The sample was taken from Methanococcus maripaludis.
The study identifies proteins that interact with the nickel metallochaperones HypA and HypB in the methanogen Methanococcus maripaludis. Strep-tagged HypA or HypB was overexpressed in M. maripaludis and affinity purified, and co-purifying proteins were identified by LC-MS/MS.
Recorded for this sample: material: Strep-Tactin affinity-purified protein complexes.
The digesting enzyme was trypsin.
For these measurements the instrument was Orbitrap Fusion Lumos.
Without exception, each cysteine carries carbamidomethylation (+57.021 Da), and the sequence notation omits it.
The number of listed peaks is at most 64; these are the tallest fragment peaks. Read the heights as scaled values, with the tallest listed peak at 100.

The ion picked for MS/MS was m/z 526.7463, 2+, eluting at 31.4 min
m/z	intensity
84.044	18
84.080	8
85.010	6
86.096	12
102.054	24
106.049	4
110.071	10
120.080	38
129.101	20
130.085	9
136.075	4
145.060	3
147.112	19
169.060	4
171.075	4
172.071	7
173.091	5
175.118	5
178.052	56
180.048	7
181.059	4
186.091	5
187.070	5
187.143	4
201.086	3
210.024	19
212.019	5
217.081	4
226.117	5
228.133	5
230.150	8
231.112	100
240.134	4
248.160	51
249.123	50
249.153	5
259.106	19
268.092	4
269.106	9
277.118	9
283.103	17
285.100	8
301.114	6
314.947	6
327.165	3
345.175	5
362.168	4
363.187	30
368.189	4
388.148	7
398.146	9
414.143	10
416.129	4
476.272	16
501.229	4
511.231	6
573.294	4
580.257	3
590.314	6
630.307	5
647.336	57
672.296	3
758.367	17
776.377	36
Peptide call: EFEGNLDTK (confident, 99%)
Modifications: none
Theoretical neutral mass: 1051.4822 Da
Precursor mass error: -3.9 ppm
Bonds covered: 7 of 8
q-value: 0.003
Protein: Hydrogenase maturation factor HypA (hypA, Q6M0H0)
Species: Methanococcus maripaludis
Precursor neutral mass: 1051.478 Da
Explained peaks: imm. E-H2O at 84.044; imm. K-NH3 at 84.080; imm. L/I at 86.096; a1 at 102.054; imm. F at 120.080; y1-H2O at 129.101; y1-NH3 at 130.085; y1 at 147.112; internal EG-H2O at 169.060; internal GN at 172.071; internal EG at 187.070; internal DT at 217.081; internal NL at 228.133; y2-H2O at 230.150; y2 at 248.160; a2 at 249.123; b2-H2O at 259.106; b2 at 277.118; internal EGN-H2O at 283.103; internal EGN at 301.114; y3-H2O at 345.175; y3 at 363.187; b3-H2O at 388.148; y4 at 476.272; y5 at 590.314; y6-NH3 at 630.307; y6 at 647.336; b6-H2O at 672.296; y7-H2O at 758.367; y7 at 776.377